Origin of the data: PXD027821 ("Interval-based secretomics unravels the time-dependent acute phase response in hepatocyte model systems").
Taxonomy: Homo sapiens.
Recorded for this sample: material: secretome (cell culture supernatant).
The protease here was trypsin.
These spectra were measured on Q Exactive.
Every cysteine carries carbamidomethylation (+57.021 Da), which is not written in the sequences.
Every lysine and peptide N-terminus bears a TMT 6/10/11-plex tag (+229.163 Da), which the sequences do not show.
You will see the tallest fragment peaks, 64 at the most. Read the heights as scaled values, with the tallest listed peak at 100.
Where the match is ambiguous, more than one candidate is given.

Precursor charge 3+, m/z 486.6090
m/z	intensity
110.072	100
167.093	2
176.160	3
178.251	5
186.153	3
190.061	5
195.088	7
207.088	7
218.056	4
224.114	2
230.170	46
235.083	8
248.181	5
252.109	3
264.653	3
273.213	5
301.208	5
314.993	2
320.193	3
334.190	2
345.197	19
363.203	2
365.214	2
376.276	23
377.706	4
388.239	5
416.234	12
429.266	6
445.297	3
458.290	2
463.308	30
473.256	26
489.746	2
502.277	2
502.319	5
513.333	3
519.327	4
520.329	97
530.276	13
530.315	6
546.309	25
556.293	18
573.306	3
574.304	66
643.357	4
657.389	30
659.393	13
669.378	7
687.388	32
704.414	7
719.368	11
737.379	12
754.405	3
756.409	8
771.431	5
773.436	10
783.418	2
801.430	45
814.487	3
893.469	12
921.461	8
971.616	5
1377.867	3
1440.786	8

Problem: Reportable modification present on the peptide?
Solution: None to report.

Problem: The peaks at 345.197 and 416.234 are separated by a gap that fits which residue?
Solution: Here the gap is 71.037, a match for alanine (A) with its residue mass of 71.037.

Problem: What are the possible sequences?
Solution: {"DAGTLNHGSK": 0.99}

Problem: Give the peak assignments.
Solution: y1 376.28; y2 463.31; y3 520.33; y4 657.39; y5 771.43; b1 345.20; b2 416.23; b3 473.26; b4 574.30; b5 687.39; b6 801.43; y2-H2O 445.30; y3-H2O 502.32; y4-H2O^2 320.19; y5-NH3 754.41; y5-NH3^2 377.71; b4-H2O 556.29; b5-H2O 669.38; b6-H2O 783.42; b7-NH3 921.46; b8-NH3^2 489.75; a2 388.24; a4 546.31; a5 659.39; a6 773.44; int. HG-CO 167.09; int. HG 195.09; int. NH-CO 224.11; int. NH 252.11; imm. H 110.07; intact tag 230.17